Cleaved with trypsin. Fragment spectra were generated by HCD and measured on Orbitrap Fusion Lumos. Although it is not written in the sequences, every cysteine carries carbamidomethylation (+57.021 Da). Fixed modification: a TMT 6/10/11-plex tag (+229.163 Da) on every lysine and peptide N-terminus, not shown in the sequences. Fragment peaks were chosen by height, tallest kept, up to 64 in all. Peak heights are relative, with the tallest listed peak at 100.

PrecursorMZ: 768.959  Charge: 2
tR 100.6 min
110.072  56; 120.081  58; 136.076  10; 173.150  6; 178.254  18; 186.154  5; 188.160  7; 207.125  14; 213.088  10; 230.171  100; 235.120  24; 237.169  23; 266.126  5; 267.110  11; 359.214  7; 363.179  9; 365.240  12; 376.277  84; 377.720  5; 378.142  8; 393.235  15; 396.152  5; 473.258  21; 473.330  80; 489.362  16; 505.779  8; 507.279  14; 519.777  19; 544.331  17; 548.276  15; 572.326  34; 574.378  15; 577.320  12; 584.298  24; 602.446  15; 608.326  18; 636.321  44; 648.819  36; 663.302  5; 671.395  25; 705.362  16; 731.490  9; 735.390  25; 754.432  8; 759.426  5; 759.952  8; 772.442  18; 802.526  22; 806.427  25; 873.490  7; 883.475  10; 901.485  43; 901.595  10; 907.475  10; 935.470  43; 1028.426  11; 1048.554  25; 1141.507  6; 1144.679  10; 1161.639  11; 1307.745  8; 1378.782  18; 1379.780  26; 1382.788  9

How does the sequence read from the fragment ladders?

The precursor m/z of 768.959 at charge 2+ translates to a neutral mass of 1535.903 Da.

y ladder, starting at 19.018 for water plus a proton, read from the C-terminus:
y1 376.277: +357.259 = K(+229.16)
y2 489.362: +113.085 = L/I
y3 602.446: +113.084 = L/I
y4 731.490: +129.044 = E
y5 802.526: +71.036 = A
y6 901.595: +99.069 = V
y8 1144.679: +243.084 = possibly D + Q, or E + N, or G + W
From the last y ion to the whole peptide (MH+): 392.23 = Y with the terminal +229.16

With a proton (1.007) as the starting point, the b ladder from the N-terminus reads:
b1 393.235: +392.228 = Y with the terminal +229.16
b2 507.279: +114.044 = N
b3 636.321: +129.042 = E
b4 735.390: +99.069 = V
b5 806.427: +71.037 = A
b6 935.470: +129.043 = E
b7 1048.554: +113.084 = L/I
b8 1161.639: +113.085 = L/I
MH+ minus water minus the last b ion: 357.26 = K(+229.16)

Match: YNEVAELLK, calculated mass 1535.896 Da. Caveat: nothing in these steps tells L from I.

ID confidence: 0.99
Identified fragments: 136.076 Y immonium | 230.171 tag ion | 365.240 a1+ | 376.277 y1+ | 393.235 b1+ | 489.362 y2+ | 507.279 b2+ | 602.446 y3+ | 608.326 a3+ | 636.321 b3+ | 731.490 y4+ | 735.390 b4+ | 759.952 prec-H2O++ | 802.526 y5+ | 806.427 b5+ | 901.595 y6+ | 907.475 a6+ | 935.470 b6+ | 1048.554 b7+ | 1144.679 y8+ | 1161.639 b8+